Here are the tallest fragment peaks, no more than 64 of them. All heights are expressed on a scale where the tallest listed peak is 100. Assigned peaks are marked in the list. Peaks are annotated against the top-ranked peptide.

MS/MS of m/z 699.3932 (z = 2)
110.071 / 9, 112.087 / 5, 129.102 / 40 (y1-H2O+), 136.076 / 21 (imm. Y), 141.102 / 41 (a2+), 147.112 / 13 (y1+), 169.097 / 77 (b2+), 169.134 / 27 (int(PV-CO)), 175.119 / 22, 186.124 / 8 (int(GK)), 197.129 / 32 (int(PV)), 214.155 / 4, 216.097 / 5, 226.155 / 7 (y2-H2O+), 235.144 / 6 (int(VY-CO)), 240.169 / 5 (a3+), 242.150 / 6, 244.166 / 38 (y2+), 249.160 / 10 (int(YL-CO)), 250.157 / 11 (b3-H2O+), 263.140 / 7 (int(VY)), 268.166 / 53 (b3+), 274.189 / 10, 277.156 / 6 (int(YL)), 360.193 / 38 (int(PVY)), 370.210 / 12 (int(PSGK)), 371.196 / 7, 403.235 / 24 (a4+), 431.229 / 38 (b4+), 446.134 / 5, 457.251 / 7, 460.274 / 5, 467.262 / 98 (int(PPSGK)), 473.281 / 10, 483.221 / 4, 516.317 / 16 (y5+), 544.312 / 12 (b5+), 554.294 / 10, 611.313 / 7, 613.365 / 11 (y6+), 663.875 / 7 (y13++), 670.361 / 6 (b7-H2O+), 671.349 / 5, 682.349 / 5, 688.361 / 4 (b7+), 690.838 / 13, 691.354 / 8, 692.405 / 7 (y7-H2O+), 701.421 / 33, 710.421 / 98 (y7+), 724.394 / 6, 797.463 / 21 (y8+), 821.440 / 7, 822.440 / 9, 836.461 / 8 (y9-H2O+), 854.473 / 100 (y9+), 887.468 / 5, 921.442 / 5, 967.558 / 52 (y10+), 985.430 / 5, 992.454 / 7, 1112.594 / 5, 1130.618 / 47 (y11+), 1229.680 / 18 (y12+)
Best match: APVYLGSPPSGKPK
Estimated confidence: secure, 99%
Other contenders: n/a
Chemical formula: C65H104N16O18
Error: +0.3 ppm
Share of listed intensity explained: 82%
Cleavages seen: 11 of 13
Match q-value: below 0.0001
From protein: Laminin subunit alpha-3 (LAMA3, Q16787)

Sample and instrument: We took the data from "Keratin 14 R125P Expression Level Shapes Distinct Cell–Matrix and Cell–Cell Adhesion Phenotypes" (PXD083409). The analysed material came from Homo sapiens. Proteolysis was carried out with trypsin. The mass spectrometer was Q Exactive HF.